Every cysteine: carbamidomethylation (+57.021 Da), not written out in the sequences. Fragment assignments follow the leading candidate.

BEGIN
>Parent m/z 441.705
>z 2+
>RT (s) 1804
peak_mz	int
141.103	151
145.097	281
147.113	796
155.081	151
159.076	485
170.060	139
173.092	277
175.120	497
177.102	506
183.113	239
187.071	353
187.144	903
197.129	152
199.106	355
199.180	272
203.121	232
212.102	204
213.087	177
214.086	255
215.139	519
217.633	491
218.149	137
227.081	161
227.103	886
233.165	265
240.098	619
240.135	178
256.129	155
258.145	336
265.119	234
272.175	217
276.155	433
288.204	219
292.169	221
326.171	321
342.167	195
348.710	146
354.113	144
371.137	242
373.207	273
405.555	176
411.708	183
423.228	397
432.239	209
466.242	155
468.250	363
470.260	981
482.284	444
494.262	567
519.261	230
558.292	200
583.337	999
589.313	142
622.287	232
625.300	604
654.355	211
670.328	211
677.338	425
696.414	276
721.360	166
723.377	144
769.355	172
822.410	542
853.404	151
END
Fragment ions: {"147.113": "y1 +K", "276.155": "y2 +E", "423.228": "y3 +F", "494.262": "y4 +A", "625.300": "y5 +M", "258.145": "y2-H2O", "240.098": "b2-H2O", "371.137": "b3-H2O"}
Candidate peptides:
1) EQMAFEK: 98%
Modifications: none; Molecular formula: C38H59N9O13S; Bond coverage: 5 of 6; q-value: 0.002; Protein: Coatomer subunit zeta (COPZ2, A0AAA9TP39); Order taken from the database: E1-Q2

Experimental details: The sample derives from Bos taurus. Sample details: material: testes parenchyma. The protein sample was treated with trypsin for digestion. How were the spectra acquired? On Q Exactive, using HCD.